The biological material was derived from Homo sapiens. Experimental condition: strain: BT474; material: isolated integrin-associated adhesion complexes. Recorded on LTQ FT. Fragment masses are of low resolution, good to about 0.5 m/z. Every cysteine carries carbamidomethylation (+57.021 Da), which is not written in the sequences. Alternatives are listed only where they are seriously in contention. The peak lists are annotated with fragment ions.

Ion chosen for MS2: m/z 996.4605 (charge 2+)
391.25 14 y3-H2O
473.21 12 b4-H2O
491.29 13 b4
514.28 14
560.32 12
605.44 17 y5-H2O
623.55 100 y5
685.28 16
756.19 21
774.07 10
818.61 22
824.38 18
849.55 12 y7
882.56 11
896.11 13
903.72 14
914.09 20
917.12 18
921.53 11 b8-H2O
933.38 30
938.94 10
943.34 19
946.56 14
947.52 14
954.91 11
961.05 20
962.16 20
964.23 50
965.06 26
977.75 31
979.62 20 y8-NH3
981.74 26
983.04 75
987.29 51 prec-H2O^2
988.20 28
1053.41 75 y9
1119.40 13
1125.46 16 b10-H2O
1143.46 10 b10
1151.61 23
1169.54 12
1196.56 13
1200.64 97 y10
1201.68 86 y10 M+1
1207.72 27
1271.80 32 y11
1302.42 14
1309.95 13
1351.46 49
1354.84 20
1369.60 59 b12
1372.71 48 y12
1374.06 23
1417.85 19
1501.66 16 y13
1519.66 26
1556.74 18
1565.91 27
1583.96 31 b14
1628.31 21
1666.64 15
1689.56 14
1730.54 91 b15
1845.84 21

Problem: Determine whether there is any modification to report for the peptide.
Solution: Yes, namely oxidation on M1, oxidation on M8 and oxidation on M10.

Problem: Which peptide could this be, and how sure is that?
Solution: M[+15.9949]TELETAM[+15.9949]GM[+15.9949]IIDVFSR, 0.99

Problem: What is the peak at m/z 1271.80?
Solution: m/z 1271.80 is due to y11, that is, the last 11 residues (AMGMIIDVFSR), charge 1+.